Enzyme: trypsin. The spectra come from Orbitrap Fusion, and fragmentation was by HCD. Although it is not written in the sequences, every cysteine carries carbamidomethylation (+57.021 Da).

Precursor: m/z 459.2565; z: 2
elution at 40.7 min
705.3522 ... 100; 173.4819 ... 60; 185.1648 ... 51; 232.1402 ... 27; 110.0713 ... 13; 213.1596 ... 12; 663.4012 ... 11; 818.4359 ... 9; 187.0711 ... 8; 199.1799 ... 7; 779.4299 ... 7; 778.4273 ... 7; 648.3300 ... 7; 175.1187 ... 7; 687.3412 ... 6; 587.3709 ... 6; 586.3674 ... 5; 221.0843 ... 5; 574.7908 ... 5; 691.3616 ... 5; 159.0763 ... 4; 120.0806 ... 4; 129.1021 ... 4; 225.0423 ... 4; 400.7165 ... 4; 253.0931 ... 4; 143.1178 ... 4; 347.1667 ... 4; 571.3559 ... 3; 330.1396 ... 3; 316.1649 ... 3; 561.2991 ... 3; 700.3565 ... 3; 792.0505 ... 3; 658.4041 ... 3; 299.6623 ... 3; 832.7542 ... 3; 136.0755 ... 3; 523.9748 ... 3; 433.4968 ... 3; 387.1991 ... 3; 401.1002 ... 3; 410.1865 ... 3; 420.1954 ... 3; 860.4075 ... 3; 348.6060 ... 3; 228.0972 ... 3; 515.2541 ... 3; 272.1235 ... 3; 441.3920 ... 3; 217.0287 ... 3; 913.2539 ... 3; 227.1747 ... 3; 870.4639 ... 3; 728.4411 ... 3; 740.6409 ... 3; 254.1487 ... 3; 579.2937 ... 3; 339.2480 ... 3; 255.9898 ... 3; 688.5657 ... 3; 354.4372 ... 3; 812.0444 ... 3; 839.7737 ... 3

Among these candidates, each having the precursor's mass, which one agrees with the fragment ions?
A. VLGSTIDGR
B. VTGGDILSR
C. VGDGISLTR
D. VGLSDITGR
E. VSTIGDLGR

A = VLGSTIDGR.

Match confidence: 99%
Annotated peaks: [(705.3522, "y7"), (185.1648, "a2"), (232.1402, "y2"), (213.1596, "b2"), (818.4359, "y8"), (648.3300, "y6"), (175.1187, "y1"), (687.3412, "y7-H2O"), (400.7165, "y8-H2O^2"), (347.1667, "y3"), (330.1396, "y3-NH3"), (561.2991, "y5")]